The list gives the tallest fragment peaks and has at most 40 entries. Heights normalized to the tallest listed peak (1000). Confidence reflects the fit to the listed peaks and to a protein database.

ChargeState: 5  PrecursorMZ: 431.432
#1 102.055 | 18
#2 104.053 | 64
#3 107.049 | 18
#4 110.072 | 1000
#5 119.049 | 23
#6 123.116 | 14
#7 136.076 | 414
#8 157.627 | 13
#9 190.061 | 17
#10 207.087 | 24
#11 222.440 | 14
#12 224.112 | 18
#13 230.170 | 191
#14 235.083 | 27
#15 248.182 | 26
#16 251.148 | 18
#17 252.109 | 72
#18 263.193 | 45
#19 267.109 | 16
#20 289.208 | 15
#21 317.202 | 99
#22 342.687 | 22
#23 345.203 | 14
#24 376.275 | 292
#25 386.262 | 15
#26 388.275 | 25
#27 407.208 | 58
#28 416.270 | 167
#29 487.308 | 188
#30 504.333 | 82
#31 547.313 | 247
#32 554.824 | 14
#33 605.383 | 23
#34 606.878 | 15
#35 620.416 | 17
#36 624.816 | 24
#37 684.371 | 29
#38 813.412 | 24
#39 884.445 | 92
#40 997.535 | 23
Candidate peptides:
1. (+229.16)-SVMHEALHNHYTQK(+229.16), high
Modifications: a TMT 6/10/11-plex tag on the N-terminus and a TMT 6/10/11-plex tag on K14 | Calculated mass: 2152.1253 Da | Matched intensity: 92% | Neutral mass: 2152.124 Da | Specificity: one end was not made by the enzyme | Order taken from the database: H8-N9, H10-Y11
What each peak is: immonium E at 102.055 | immonium M at 104.053 | immonium H at 110.072 | immonium Y at 136.076 | int HN-CO at 224.112 | intact tag at 230.170 | int LH at 251.148 | int HN at 252.109 | int HE at 267.109 | a(1) at 289.208 | b(1) at 317.202 | b(4)^2 at 342.687 | y(1) at 376.275 | a(2) at 388.275 | b(5)^2 at 407.208 | b(2) at 416.270 | y(2)-NH3 at 487.308 | y(2) at 504.333 | b(3) at 547.313 | y(3) at 605.383 | b(9)^2 at 624.816 | b(4) at 684.371 | b(5) at 813.412 | b(6) at 884.445 | b(7) at 997.535

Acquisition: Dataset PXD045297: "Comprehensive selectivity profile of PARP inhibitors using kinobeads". Taxonomy: Homo sapiens. Conditions of this sample: material: lysate mix of HEK293, K-562, HepG2 cells and placenta; method: kinobeads pull-down, TMT labelled. Proteolysis: trypsin.